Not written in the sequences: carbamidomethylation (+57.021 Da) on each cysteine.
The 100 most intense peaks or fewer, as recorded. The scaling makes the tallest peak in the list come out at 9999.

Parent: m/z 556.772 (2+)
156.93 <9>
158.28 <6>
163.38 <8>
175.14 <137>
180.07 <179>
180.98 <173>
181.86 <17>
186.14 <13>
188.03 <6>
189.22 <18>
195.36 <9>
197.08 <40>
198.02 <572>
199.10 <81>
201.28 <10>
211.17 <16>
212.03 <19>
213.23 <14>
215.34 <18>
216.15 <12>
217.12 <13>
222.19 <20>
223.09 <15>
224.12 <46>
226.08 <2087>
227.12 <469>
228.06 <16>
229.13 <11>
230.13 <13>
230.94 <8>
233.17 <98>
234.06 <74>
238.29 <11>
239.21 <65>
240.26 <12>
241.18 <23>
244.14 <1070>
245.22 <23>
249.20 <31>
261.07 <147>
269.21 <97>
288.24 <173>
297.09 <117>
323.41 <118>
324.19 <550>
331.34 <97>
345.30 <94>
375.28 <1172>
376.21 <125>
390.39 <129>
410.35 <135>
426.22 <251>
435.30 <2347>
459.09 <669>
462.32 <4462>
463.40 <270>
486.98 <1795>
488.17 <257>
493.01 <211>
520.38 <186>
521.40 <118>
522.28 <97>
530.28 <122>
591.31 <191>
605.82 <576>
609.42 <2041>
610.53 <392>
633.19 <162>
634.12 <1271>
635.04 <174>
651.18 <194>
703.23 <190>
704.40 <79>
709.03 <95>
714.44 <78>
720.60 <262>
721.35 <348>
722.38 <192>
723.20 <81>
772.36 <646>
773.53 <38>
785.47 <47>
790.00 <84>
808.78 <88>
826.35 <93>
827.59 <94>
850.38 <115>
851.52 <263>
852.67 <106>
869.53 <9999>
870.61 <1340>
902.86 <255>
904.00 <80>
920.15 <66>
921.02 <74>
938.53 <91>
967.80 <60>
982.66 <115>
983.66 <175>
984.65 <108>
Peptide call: QDPYFSSIR
Chance of being right: 0.99
Explained intensity: 71%
Cleavages seen: 6 of 8
Source protein: HTH-type transcriptional repressor MelR (melR, O34829)
Observed mass: 1111.529 Da
Fragment ions:
mz,ion
375.28,y3
462.32,y4
609.42,y5
772.36,y6
869.53,y7
435.30,y7(2+)
493.01,y8(2+)
244.14,b2
851.52,y7-H2O
426.22,y7-H2O(2+)
226.08,b2-H2O
324.19,b3-NH3
721.35,b6-NH3
376.21,y3 iso1
463.40,y4 iso1
610.53,y5 iso1
722.38,b6-NH3 iso1
773.53,y6 iso1
852.67,y7-H2O iso1
870.61,y7 iso1

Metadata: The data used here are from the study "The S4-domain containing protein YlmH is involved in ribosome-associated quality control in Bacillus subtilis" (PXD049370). The sample material stems from Bacillus subtilis subsp. subtilis str. 168. FLAG-tagged protein pulled down with anti-FLAG M2 beads from LB-grown cells, SDS-PAGE, in-gel trypsin digestion, C18 cleanup; Easy-nLC 1200, 50 cm C18 column, 60 min gradient, Q Exactive Plus, HCD, label-free. Sample conditions: strain: 168; material: cells; medium: LB; extract: anti-FLAG affinity pull-down, in-gel tryptic digest. Protease for the digest: trypsin. Instrument | Q Exactive Plus. Fragments were measured at unit resolution, so match them within 0.5 m/z.